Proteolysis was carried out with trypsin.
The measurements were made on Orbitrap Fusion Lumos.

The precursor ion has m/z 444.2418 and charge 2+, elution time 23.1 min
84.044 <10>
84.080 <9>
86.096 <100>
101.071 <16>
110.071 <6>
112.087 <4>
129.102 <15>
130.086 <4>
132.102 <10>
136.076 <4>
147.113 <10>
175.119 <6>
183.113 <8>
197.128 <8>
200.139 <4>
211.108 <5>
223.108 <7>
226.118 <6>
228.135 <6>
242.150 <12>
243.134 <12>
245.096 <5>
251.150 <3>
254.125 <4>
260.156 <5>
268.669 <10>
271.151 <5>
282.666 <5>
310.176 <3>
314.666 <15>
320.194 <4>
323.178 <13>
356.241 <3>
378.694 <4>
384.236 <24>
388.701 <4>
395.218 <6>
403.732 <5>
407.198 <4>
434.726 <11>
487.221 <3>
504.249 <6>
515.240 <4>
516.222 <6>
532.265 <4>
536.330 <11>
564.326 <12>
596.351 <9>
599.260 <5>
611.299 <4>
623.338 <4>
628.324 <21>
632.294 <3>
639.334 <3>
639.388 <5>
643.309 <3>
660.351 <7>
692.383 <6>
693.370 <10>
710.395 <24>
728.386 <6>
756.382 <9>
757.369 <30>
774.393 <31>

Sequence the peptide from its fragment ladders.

Since the precursor at m/z 444.2418 has charge 2+, its neutral mass is 886.469 Da.

y ladder (C-terminus first), start = water + proton (19.018):
y1 132.102: +113.084 = L/I
y3 407.198: +275.096 = possibly M(+15.99) + Q
y4 504.249: +97.051 = P
y5 660.351: +156.102 = R
y6 774.393: +114.042 = N
Last y ion to MH+: 113.08 = L/I

The b ladder begins at 1.007 (a proton) and is read from the N-terminus:
b2 228.135: +227.128 = possibly A + R, or L/I + N, or Q + V
b3 384.236: +156.101 = R
b5 628.324: +244.088 = possibly D + E, or M(+15.99) + P
b6 756.382: +128.058 = Q
End of the b ladder to MH+ - H2O: 113.08 = L/I

Between the cleavages of b 628.324 and y 407.198, by the precursor mass: 147.04 = M(+15.99)

LNRPM[Oxidation]QL matches; calculated mass 886.469 Da. These steps cannot tell L from I.

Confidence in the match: very strong
Interpreted peaks:
86.096: immonium L/I
774.393: y6
757.369: y6-17
710.395: y6-64
384.236: b3
628.324: b5
101.071: immonium Q
314.666: b5(2+)
242.150: y2-18
564.326: b5-64
243.134: y2-17
132.102: y1
84.044: immonium Q-17
756.382: b6
596.351: y5-64
660.351: y5
228.135: b2
692.383: b6-64
728.386: a6
504.249: y4
245.096: internal PM[Oxidation]
271.151: internal NR
211.108: b2-17
112.087: immonium R-17
378.694: b6(2+)
200.139: a2
611.299: b5-17
515.240: internal NRPM[Oxidation]
407.198: y3
356.241: a3
487.221: y4-17